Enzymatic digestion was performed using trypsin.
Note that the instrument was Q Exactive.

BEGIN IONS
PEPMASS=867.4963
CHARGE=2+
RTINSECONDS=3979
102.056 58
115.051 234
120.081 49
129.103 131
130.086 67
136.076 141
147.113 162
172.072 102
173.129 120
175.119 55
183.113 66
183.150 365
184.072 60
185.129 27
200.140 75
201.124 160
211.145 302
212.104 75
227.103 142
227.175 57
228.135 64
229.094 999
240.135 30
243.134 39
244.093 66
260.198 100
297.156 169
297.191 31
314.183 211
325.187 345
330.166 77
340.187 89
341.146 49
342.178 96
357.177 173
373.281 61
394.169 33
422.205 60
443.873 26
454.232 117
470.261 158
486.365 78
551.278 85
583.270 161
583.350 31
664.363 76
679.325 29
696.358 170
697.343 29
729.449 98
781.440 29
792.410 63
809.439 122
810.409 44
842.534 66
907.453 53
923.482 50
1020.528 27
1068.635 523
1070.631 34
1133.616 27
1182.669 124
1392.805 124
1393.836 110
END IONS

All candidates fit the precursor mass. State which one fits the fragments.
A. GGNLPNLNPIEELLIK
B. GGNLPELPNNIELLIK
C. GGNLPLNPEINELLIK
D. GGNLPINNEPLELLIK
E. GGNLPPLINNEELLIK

C, sequence GGNLPLNPEINELLIK.

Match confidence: 99%
Annotated peaks:
- 229.094: b_3
- 1068.635: y_9
- 325.187: internal NLP
- 115.051: b_2
- 314.183: a_4
- 357.177: internal EIN
- 696.358: internal PEINEL
- 147.113: y_1
- 583.270: internal PEINE
- 470.261: internal INEL
- 129.103: y_1-H2O
- 1182.669: y_10
- 1392.805: y_12
- 454.232: internal LNPE
- 260.198: y_2
- 729.449: y_6
- 342.178: b_4
- 340.187: internal PEI
- 486.365: y_4
- 664.363: internal PLNPEI
- 130.086: y_1-NH3
- 842.534: y_7
- 373.281: y_3
- 422.205: b_5-NH3
- 102.056: immonium E
- 341.146: internal NPE